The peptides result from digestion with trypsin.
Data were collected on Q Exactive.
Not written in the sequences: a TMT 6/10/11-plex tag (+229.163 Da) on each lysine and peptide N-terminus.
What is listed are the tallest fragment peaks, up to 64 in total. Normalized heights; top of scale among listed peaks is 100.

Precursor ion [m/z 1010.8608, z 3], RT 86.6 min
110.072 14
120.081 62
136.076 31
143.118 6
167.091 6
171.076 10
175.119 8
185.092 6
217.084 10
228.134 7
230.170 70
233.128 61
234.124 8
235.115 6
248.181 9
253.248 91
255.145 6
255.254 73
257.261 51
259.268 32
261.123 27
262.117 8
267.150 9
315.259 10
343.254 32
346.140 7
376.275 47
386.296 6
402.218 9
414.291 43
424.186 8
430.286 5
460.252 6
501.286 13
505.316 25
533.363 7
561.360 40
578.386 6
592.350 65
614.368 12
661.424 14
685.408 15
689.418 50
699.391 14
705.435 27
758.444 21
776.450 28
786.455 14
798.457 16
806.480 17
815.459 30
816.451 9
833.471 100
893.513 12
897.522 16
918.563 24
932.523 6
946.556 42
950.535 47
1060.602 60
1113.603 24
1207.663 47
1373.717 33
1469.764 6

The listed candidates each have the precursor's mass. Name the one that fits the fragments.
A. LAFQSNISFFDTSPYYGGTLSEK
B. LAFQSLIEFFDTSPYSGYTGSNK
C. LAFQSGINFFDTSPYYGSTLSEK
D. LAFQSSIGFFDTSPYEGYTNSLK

C (LAFQSGINFFDTSPYYGSTLSEK). Matching the b and y ions to the spectrum gives 10 for A, 6 for B, 19 for C and 6 for D.

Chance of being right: 99%
Ions assigned: F immonium (120.081), Y immonium (136.076), SP internal (185.092), DT internal (217.084), IN internal (228.134), cleaved tag (230.170), PY-CO internal (233.128), NF-CO internal (234.124), PY internal (261.123), NF internal (262.117), a1 (315.259), b1 (343.254), y1 (376.275), a2 (386.296), b2 (414.291), PYY internal (424.186), y2 (505.316), a3 (533.363), b3 (561.360), y3 (592.350), a4 (661.424), b4 (689.418), y4 (705.435), b5-H2O (758.444), b5 (776.450), y5 (806.480), b6-H2O (815.459), b6-NH3 (816.451), b6 (833.471), y6 (893.513), a7 (918.563), y7-H2O (932.523), b7 (946.556), y7 (950.535), b8 (1060.602), y8 (1113.603), b9 (1207.663), y10 (1373.717), b11 (1469.764)